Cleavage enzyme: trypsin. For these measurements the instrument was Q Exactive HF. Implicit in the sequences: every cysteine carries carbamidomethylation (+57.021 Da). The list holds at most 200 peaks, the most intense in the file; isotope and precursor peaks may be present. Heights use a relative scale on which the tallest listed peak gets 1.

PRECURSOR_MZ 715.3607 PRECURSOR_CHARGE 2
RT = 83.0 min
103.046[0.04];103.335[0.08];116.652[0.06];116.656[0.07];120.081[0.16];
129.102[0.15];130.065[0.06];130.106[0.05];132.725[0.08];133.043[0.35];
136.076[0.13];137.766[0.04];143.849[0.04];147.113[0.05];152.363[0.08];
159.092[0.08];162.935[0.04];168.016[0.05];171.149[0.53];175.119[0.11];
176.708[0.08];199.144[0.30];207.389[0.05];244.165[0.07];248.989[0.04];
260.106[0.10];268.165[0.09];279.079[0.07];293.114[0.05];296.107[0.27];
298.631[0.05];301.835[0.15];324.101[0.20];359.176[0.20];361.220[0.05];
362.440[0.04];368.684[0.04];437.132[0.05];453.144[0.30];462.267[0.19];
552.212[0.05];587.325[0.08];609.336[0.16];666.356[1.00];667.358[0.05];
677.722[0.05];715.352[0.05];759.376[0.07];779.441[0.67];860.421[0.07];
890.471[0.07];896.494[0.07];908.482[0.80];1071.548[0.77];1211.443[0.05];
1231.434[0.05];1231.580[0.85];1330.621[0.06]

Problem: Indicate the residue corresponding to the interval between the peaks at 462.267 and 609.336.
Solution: A residue mass of 147.068, that of phenylalanine (F), matches the observed gap of 147.069.

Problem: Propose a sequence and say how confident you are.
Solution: VVCYELGFTSVR
Match confidence: almost certain, 99%
Could also be: none found

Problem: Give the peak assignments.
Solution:
175.119 y1 +R
361.220 y3 +SV
462.267 y4 +T
609.336 y5 +F
666.356 y6 +G
779.441 y7 +L
908.482 y8 +E
1071.548 y9 +Y
1231.580 y10 +C
199.144 b2 +VV
359.176 b3 +C
890.471 y8-H2O
171.149 a2
260.106 int(VC)
293.114 int(YE)
296.107 int(CY-CO)
324.101 int(CY)
453.144 int(CYE)
552.212 int(VCYE)
120.081 imm. F
133.043 imm. C(cam)
136.076 imm. Y
667.358 y6 isotope

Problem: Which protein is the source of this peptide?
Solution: Neurotrypsin (Prss12, A0A2B4RHJ3), residues 1103 to 1114.

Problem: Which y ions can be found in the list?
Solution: y1, y3, y4, y5, y6, y7, y8, y9 and y10.

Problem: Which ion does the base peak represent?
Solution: m/z 666.356 represents y6, namely the last 6 residues (GFTSVR), charge 1+.